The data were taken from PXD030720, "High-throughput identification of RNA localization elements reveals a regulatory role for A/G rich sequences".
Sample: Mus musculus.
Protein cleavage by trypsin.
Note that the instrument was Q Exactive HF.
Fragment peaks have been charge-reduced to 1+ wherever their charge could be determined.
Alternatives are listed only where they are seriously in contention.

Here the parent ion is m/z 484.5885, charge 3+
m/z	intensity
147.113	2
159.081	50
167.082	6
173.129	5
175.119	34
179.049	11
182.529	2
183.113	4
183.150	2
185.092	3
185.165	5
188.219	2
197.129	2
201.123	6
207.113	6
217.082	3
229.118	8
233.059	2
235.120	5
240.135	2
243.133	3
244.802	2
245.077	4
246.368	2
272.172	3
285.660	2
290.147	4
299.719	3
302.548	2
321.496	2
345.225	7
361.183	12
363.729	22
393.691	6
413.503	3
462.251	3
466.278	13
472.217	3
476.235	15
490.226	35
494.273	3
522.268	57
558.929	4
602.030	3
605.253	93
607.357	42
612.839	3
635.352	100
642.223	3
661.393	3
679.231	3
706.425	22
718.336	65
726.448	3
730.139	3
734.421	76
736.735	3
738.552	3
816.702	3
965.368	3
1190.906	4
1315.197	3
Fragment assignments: 175.119 y1, 201.123 int(LD-28), 217.082 int(DE-28), 229.118 int(LD), 245.077 int(DE), 290.147 y2, 361.183 y3, 472.217 y4-18, 490.226 y4, 494.273 a4, 522.268 b4, 605.253 y5, 607.357 a5, 635.352 b5, 706.425 a6, 718.336 y6, 734.421 b6
Proposed sequence: RTTYLVLDEADR (0.99)
PTMs: none | Molecular formula: C62H102N18O22 | Monoisotopic mass: 1450.7416 Da | Precursor mass error: +1.4 ppm | Backbone bonds with an ion: 8 of 11 | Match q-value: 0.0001 | From protein: Probable ATP-dependent RNA helicase DDX5 (Ddx5, Q61656) | Protein positions: 241-252 | Neutral mass: 1450.744 Da | Order taken from the database: R1-Y4